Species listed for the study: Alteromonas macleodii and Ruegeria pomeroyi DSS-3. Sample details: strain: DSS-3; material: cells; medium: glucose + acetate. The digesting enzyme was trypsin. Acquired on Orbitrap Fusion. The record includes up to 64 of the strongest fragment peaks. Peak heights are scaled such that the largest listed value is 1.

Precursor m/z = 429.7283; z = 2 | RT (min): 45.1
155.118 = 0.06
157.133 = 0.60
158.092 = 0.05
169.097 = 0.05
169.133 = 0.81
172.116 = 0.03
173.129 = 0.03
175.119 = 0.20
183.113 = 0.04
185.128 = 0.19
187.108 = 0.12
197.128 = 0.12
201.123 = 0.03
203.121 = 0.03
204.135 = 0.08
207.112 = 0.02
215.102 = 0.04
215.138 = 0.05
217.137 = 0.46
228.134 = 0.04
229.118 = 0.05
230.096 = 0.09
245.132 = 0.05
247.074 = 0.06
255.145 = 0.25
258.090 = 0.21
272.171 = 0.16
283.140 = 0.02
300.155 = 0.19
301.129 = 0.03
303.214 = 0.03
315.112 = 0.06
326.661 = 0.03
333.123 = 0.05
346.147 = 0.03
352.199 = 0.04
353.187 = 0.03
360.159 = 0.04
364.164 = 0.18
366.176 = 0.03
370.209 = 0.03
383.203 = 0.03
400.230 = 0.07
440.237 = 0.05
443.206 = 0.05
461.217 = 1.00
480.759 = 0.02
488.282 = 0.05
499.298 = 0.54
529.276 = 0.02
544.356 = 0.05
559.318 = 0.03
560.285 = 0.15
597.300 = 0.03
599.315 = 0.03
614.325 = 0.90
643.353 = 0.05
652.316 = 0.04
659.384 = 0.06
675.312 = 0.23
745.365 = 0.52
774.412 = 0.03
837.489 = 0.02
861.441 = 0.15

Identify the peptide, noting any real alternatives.
IMDVQPR
Confidence: 99%

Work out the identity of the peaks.
175.119 is y1; 272.171 is y2; 400.230 is y3; 499.298 is y4; 614.325 is y5; 745.365 is y6; 245.132 is b2; 360.159 is b3; 158.092 is y1-17; 255.145 is y2-17; 383.203 is y3-17; 597.300 is y5-17; 217.137 is a2
Another precursor seems to contribute: AGVPVSDDQIKR, charge 3, m/z 428.90; its peaks: 228.134 is b3; 303.214 is y2; 544.356 is y4; 659.384 is y5; 774.412 is y6; 861.441 is y7